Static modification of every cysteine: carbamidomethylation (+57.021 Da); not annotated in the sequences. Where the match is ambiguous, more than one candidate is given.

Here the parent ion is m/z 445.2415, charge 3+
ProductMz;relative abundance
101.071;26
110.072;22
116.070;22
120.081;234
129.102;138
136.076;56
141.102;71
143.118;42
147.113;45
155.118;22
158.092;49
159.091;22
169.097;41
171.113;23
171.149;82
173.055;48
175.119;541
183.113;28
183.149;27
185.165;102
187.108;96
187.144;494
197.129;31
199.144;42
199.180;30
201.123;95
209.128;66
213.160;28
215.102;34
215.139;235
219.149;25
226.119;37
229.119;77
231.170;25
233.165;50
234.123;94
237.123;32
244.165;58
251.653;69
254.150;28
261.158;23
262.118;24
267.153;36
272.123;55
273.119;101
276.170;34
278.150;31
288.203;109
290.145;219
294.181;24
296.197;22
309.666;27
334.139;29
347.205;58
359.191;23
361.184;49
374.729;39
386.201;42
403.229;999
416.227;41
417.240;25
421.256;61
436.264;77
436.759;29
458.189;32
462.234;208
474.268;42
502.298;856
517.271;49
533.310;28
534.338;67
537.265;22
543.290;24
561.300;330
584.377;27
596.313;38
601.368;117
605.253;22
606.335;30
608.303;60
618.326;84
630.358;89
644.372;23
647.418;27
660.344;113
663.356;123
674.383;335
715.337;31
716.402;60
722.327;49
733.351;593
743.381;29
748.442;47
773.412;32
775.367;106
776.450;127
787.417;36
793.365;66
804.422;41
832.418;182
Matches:
- KFADVGDVVIDR (0.99)
Chemical formula: C59H96N16O19; Monoisotopic mass: 1332.7038 Da; Precursor error: -0.8 ppm; Cleavages seen: 10 of 11; Protein: Calcium-transporting ATPase (PSYICH_LOCUS15424, A0A9P0DBF1); Observed mass: 1332.703 Da
Labelled peaks:
mz,ion
120.081,Imm-F
158.092,y1-NH3
171.149,internal-VV-CO
173.055,internal-GD
175.119,y1
185.165,internal-VI-CO
187.108,internal-DV-CO
199.144,internal-VV
201.123,internal-ID-CO
213.160,internal-VI
215.102,internal-DV
229.119,internal-ID
251.653,y4(2+)
272.123,internal-DVG
273.119,y2-NH3
276.170,b2
290.145,y2
309.666,b6(2+)
334.139,internal-FAD
347.205,b3
386.201,y3-NH3
403.229,y3
462.234,b4
502.298,y4
533.310,a5
543.290,b5-H2O
561.300,b5
601.368,y5
618.326,b6
715.337,b7-H2O
733.351,b7
773.412,y7
804.422,a8
832.418,b8

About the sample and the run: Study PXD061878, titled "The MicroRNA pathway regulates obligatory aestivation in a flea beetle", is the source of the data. The biological material was derived from Psylliodes chrysocephalus. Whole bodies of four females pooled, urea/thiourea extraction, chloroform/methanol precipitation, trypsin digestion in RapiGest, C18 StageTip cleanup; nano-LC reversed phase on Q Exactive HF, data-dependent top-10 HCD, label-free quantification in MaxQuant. Experimental condition: material: whole body, adult females (pool of 4). Digestion was done with trypsin. Fragmentation: HCD.